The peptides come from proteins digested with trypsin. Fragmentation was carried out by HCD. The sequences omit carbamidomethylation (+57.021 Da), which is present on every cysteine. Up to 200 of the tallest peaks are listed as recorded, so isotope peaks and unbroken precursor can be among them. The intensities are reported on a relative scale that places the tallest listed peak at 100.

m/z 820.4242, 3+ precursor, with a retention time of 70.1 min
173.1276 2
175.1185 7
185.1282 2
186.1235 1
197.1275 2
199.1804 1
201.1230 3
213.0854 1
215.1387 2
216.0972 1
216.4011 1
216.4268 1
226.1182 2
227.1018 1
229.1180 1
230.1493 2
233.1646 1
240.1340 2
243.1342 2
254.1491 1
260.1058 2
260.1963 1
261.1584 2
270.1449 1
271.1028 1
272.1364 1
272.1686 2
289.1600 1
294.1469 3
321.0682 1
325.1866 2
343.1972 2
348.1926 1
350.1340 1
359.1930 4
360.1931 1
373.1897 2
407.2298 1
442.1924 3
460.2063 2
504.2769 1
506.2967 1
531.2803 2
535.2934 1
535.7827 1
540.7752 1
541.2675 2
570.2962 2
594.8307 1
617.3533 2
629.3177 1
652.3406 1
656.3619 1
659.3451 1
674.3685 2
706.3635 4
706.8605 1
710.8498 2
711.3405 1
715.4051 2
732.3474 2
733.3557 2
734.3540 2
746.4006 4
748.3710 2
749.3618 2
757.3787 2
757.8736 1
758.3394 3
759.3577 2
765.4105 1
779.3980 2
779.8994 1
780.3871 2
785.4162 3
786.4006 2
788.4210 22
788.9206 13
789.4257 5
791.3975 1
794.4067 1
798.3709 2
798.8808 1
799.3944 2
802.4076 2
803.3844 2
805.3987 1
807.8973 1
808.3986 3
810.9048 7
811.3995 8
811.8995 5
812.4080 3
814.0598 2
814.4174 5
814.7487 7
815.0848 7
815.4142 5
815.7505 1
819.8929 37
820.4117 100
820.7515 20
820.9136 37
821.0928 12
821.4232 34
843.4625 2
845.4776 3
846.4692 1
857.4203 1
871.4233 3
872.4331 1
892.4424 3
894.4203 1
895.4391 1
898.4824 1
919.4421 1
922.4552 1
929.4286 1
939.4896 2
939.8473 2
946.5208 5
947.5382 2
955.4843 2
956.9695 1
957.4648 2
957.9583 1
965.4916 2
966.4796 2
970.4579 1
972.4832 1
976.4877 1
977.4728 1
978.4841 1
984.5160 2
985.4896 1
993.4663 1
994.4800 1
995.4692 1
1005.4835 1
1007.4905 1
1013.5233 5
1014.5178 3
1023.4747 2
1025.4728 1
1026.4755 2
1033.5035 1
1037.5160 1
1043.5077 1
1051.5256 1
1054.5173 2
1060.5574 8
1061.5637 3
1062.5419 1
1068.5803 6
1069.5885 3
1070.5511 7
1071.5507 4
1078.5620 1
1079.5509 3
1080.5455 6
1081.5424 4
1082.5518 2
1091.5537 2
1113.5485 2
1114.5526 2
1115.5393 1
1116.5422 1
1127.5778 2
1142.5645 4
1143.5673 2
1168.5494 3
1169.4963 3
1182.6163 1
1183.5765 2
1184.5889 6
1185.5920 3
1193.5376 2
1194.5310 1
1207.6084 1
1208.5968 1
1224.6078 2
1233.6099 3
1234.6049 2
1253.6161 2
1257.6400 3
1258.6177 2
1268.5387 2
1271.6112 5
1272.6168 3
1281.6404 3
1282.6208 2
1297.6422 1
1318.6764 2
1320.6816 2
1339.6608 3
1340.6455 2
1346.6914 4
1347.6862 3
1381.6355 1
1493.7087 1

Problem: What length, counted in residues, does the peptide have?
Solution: It contains 21 residues.

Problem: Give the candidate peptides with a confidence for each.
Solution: VSRLEAELDEEKNTVELLTDR (prob. 0.99)

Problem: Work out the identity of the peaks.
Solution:
- 175.1185: y1+ +R
- 504.2769: y4+ +LTD
- 617.3533: y5+ +L
- 746.4006: y6+ +E
- 845.4776: y7+ +V
- 946.5208: y8+ +T
- 1060.5574: y9+ +N
- 594.8307: y10++ +K
- 659.3451: y11++ +E
- 656.3619: b6+
- 785.4162: b7+ +E
- 898.4824: b8+ +L
- 1013.5233: b9+ +D
- 1142.5645: b10+ +E
- 1271.6112: b11+ +E
- 757.3787: b13++ +KN
- 807.8973: b14++ +T
- 857.4203: b15++ +V
- 978.4841: b17++ +EL
- 272.1364: y2-H2O+
- 373.1897: y3-H2O+
- 993.4663: y17-H2O++
- 1253.6161: b11-H2O+
- 748.3710: b13-H2O++
- 799.3944: b14-NH3++
- 814.4174: prec-H2O+++
- 757.8736: b13++ isotope
- 814.7487: prec-H2O+++ isotope
- 815.0848: prec-H2O+++ 2nd isotope
- 815.4142: prec-H2O+++ 3rd isotope
- 1014.5178: b9+ isotope
- 1061.5637: y9+ isotope
- 1143.5673: b10+ isotope
- 1272.6168: b11+ isotope

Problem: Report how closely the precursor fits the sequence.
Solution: Computed m/z 820.4256, giving -1.8 ppm error.

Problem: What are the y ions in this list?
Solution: y1, y4, y5, y6, y7, y8, y9, y10 and y11.

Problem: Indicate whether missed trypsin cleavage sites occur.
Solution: The missed-cleavage count is 2, with no cut after R3 and K12.